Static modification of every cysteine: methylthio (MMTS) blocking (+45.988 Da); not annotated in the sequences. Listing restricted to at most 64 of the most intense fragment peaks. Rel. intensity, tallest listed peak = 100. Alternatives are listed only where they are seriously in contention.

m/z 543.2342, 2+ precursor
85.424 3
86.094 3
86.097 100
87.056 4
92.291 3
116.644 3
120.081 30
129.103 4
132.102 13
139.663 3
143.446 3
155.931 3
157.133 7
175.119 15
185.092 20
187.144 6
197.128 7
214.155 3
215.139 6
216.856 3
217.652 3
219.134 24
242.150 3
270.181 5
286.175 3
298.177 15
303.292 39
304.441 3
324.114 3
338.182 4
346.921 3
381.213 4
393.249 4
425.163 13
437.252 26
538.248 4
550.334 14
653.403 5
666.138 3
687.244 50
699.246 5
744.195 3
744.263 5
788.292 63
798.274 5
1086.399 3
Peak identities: 86.097: L/I immonium, 175.119: y(1), 185.092: b(2), 187.144: int(LT-CO), 197.128: int(LT-H2O), 215.139: int(LT), 270.181: a(3), 286.175: int(ALT), 298.177: b(3), 324.114: y(2), 381.213: b(4)-H2O, 425.163: y(3), 538.248: y(4), 687.244: y(5), 788.292: y(6)
Likeliest peptide: [Acetyl]-AALTCITCR
Assignment confidence: 99%
Chemical formula: C42H76N12O13S4
Explained intensity: 57%
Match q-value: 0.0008

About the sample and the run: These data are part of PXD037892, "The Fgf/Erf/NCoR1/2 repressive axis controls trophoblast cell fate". Organism: Mus musculus. Sample conditions: strain: TSGFP trophoblast stem cell line; material: trophoblast stem cells; genotype: Tbl1x-3xFlag overexpression; treatment: PD0325901; dose: 3 µM; extract: anti-FLAG co-immunoprecipitation of nuclear extract, on-bead digest; method: Q Exactive HF. The proteins had been digested by trypsin. Ions fragmented via HCD.